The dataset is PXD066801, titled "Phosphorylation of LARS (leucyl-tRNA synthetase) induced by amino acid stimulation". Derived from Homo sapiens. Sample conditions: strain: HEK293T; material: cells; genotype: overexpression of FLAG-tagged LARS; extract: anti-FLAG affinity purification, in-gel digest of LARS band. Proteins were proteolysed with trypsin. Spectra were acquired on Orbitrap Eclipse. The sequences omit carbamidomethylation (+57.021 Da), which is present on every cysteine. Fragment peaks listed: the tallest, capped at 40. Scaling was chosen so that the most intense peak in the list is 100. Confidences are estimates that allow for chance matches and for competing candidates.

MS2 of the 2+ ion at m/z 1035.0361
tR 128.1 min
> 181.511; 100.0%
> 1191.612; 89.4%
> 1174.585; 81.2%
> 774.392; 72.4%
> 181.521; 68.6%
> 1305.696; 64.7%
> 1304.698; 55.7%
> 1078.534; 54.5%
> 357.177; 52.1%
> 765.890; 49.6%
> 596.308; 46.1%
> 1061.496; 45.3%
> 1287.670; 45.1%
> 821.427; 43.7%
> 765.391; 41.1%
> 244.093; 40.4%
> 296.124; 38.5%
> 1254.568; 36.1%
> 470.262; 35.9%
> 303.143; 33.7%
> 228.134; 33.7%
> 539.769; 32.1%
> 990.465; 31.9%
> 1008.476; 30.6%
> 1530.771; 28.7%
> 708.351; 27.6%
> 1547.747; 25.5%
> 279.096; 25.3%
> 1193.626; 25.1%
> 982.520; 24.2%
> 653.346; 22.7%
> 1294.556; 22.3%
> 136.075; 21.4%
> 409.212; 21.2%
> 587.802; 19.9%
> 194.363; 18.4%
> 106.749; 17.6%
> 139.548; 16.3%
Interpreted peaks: 296.124 is y(2); 409.212 is y(3); 765.391 is y(6); 708.351 is b(6); 821.427 is b(7); 1078.534 is b(10); 539.769 is b(10) 2+; 1191.612 is b(11); 596.308 is b(11) 2+; 1304.698 is b(12); 774.392 is b(14) 2+; 279.096 is y(2)-NH3; 990.465 is b(9)-NH3; 1061.496 is b(10)-NH3; 1174.585 is b(11)-NH3; 587.802 is b(11)-NH3 2+; 1287.670 is b(12)-NH3; 1530.771 is b(14)-NH3; 765.890 is b(14)-NH3 2+; 228.134 is internal-NI; 244.093 is internal-QD; 357.177 is internal-IQD; 470.262 is internal-LIQD; 136.075 is immonium Y; 1305.696 is b(12) iso1
What it could be: {"QNIQSHLEGALIQDLINY": "45%", "QNIQSHLGEALIQDLINY": "30%"}
Neutral mass: 2068.058 Da